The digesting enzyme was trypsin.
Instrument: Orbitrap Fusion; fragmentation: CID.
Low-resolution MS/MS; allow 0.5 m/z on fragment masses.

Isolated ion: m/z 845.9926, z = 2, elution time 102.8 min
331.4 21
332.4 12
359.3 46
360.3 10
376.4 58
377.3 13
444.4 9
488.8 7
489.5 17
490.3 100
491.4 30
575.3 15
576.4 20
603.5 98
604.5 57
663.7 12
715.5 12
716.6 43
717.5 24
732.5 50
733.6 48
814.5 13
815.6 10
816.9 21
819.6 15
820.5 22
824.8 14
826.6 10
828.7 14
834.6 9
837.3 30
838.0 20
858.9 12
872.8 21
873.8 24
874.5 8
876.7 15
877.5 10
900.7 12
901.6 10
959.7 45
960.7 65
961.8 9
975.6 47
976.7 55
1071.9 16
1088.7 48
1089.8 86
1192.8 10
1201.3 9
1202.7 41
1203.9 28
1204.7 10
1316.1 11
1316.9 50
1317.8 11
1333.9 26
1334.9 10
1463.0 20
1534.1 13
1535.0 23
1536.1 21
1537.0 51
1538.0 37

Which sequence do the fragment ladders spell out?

The precursor, m/z 845.9926 with charge state 2+, has neutral mass 1689.971 Da.

y series (read from the C-terminus; start 19.018, water plus a proton):
y1 376.4: +357.4 = K(+229.16)
y2 489.5: +113.1 = L/I
y4 716.6: +227.1 = a gap consistent with A + R, or L/I + N, or Q + V
y(n) 872.8: +156.2 = a gap consistent with R, or G + V
y(n) 959.7: +86.9 = S
From the end of the y ladder to the whole peptide (MH+): 731.3 = residues not identified by this step

b ladder, read from the N-terminal end, beginning with a proton (1.007):
b1 359.3: +358.3 = E with the terminal +229.16
b2 490.3: +131.0 = M
b4 732.5: +242.2 = a gap consistent with E + L/I, or N + Q
b5 819.6: +87.1 = S
b6 876.7: +57.1 = G
b7 975.6: +98.9 = V
b9 1202.7: +227.1 = a gap consistent with A + R, or L/I + N, or Q + V
From the final b ion to the whole peptide (MH+ minus water): 470.3 = a gap consistent with K(+229.16) + L/I

Combined: [TMT6plex]-EM(242.2 Da)SGV(227.1 Da)LK[TMT6plex]. These steps give only the mass of each gap. Leu and Ile weigh the same, so both are written L.

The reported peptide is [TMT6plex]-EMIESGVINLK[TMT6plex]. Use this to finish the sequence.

IE accounts for the 242.2 gap (calc. 242.127).
IN accounts for the 227.1 gap (calc. 227.127).
Total: 1689.974 Da calculated, 1689.971 Da from the precursor.

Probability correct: 0.99
Peak annotations:
331.4  a1
359.3  b1
360.3  b1 13C
376.4  y1
377.3  y1 13C
489.5  y2
490.3  b2
491.4  b2 13C
575.3  a3
603.5  b3 or y3
716.6  y4
717.5  y4 13C
732.5  b4
819.6  b5
837.3  prec-H2O^2
872.8  y6
876.7  b6
877.5  b6 13C
959.7  y7
975.6  b7
1088.7  y8 or b8
1202.7  b9
1203.9  b9 13C